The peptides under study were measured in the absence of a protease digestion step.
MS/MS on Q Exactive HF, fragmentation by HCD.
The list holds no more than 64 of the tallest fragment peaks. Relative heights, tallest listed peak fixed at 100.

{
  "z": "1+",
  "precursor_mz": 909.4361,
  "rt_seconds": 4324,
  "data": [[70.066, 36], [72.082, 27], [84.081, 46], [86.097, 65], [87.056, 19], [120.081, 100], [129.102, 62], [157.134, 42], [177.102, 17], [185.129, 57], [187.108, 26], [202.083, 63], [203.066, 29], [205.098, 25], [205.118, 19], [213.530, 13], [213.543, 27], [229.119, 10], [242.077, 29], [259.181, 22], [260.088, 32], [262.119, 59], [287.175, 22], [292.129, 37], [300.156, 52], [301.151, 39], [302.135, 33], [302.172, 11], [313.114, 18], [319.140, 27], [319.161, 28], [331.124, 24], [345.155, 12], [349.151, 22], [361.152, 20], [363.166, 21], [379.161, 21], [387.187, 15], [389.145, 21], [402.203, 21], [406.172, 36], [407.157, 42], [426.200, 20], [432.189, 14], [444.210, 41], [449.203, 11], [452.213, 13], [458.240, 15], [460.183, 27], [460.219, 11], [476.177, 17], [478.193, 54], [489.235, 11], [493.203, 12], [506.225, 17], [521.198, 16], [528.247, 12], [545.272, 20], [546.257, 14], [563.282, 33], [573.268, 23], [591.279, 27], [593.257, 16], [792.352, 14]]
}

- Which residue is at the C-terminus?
  Valine, symbol V.

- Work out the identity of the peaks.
  205.12 y2 +SV; 319.16 y3 +N; 185.13 b2 +AL; 300.16 b3 +D; 387.19 b4 +S; 444.21 b5 +G; 591.28 b6 +F; 792.35 b8 +NS; 187.11 y2-H2O; 301.15 y3-H2O; 449.20 y4-NH3; 506.23 y5-NH3; 593.26 y6-NH3; 426.20 b5-H2O; 573.27 b6-H2O; 157.13 a2; 563.28 a6; 242.08 int(DSG-H2O); 260.09 int(DSG); 292.13 int(SGF); 319.14 int(GFN); 349.15 int(FNS); 406.17 int(SGFN); 407.16 int(DSGF); 72.08 immonium V; 86.10 immonium L/I; 87.06 immonium N; 120.08 immonium F

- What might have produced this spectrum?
  1) ALDSGFNSV | confident

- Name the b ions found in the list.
  b2, b3, b4, b5, b6 and b8.

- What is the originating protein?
  DISP complex protein LRCH3 (LRCH3, Q96II8), residues 308 to 316.